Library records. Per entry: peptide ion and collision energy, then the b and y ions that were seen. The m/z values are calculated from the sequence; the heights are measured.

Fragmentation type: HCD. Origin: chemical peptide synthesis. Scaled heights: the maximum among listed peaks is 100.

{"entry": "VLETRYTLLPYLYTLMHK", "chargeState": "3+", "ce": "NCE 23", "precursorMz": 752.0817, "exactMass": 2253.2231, "mz_array": [147.113, 213.160, 284.172, 342.202, 415.212, 432.235, 453.249, 488.777, 528.296, 545.319, 583.307, 593.845, 629.344, 639.849, 675.377, 731.919, 792.407, 813.451, 863.462, 905.491, 906.497, 976.546, 1021.543, 1054.566, 1068.555, 1089.630, 1165.607, 1349.746], "intensity_array": [2, 8, 4, 2, 2, 2, 2, 16, 5, 17, 100, 11, 9, 8, 11, 7, 29, 7, 5, 12, 5, 32, 10, 6, 10, 61, 49, 3], "ann": ["y1", "b2", "y2", "b3", "y3", "b7²⁺", "y7²⁺", "b8²⁺", "y4", "b9²⁺", "y9²⁺", "b10²⁺", "y5", "y10²⁺", "b11²⁺", "b12²⁺", "y6", "b13²⁺", "b7", "y7", "y14²⁺", "b8", "y16²⁺", "b17²⁺", "y8", "b9", "y9", "b11"]}

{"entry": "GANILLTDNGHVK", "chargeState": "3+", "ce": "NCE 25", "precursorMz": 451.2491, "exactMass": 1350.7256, "mz_array": [129.066, 147.113, 243.109, 246.181, 277.656, 335.169, 356.193, 383.240, 385.693, 440.262, 442.235, 469.277, 498.777, 554.305, 555.319, 612.341, 669.331, 770.379, 883.463, 996.547], "intensity_array": [27, 9, 39, 5, 4, 4, 12, 3, 22, 5, 56, 5, 42, 19, 14, 11, 33, 100, 48, 31], "ann": ["b2", "y1", "b3", "y2", "y5²⁺", "y6²⁺", "b4", "y3", "y7²⁺", "y4", "y8²⁺", "b5", "y9²⁺", "y5", "y10²⁺", "y11²⁺", "y6", "y7", "y8", "y9"]}

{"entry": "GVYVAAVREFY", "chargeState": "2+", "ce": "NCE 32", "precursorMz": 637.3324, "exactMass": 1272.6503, "mz_array": [157.097, 182.081, 320.160, 329.150, 419.229, 490.266, 561.303, 614.293, 660.372, 713.362, 784.399, 816.473, 855.436, 945.515, 954.504, 1092.584, 1117.568], "intensity_array": [5, 6, 34, 3, 5, 2, 2, 10, 1, 17, 38, 3, 100, 6, 34, 3, 14], "ann": ["b2", "y1", "b3", "y2", "b4", "b5", "b6", "y4", "b7", "y5", "y6", "b8", "y7", "b9", "y8", "b10", "y9"]}

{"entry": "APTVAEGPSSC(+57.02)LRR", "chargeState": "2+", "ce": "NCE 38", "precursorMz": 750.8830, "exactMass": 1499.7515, "mz_array": [169.097, 175.119, 270.145, 369.213, 466.740, 566.780, 715.364, 932.473, 1132.553, 1326.647], "intensity_array": [31, 100, 58, 39, 62, 17, 28, 29, 21, 19], "ann": ["b2", "y1", "b3", "b4", "y8²⁺", "y10²⁺", "y13²⁺", "y8", "y10", "b13"]}

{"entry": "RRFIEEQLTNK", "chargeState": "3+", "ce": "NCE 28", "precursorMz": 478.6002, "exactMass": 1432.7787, "mz_array": [147.113, 157.108, 261.156, 351.706, 362.203, 416.227, 475.287, 480.257, 536.799, 587.322, 644.344, 702.405, 732.389, 831.447, 861.431, 959.506], "intensity_array": [36, 1, 22, 13, 10, 23, 5, 100, 66, 70, 93, 2, 5, 2, 2, 2], "ann": ["y1", "b2²⁺", "y2", "b5²⁺", "y3", "b6²⁺", "y4", "b7²⁺", "b8²⁺", "b9²⁺", "b10²⁺", "b5", "y6", "b6", "y7", "b7"]}

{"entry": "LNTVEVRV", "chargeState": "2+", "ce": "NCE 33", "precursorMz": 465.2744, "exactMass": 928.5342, "mz_array": [118.086, 228.134, 274.187, 301.187, 329.182, 373.256, 502.298, 601.367, 702.414, 812.462, 816.457], "intensity_array": [12, 34, 10, 3, 12, 44, 94, 47, 100, 5, 52], "ann": ["y1", "b2", "y2", "y5²⁺", "b3", "y3", "y4", "y5", "y6", "b7", "y7"]}

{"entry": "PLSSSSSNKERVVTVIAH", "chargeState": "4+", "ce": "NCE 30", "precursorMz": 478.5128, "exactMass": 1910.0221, "mz_array": [156.077, 211.144, 227.114, 298.176, 340.198, 451.593, 509.614, 512.301, 538.625, 540.314, 567.636, 605.330, 633.370, 636.831, 676.886, 720.402, 736.889, 763.918, 786.423, 807.434, 850.950], "intensity_array": [92, 19, 26, 12, 8, 9, 16, 16, 20, 9, 100, 37, 8, 7, 14, 16, 10, 29, 16, 24, 18], "ann": ["y1", "b2", "y2", "b3", "y3", "y12³⁺", "y14³⁺", "y9²⁺", "y15³⁺", "y5", "y16³⁺", "y17³⁺", "y11²⁺", "b12²⁺", "y12²⁺", "y13²⁺", "b14²⁺", "y14²⁺", "b15²⁺", "y15²⁺", "y16²⁺"]}

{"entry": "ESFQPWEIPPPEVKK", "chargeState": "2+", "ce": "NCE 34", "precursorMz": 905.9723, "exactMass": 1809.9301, "mz_array": [147.113, 217.082, 275.208, 364.150, 374.276, 492.209, 600.372, 697.424, 775.341, 794.477, 904.384, 907.561, 1036.604, 1222.683, 1319.736], "intensity_array": [3, 6, 4, 2, 2, 2, 11, 32, 1, 100, 2, 8, 3, 2, 14], "ann": ["y1", "b2", "y2", "b3", "y3", "b4", "y5", "y6", "b6", "y7", "b7", "y8", "y9", "y10", "y11"]}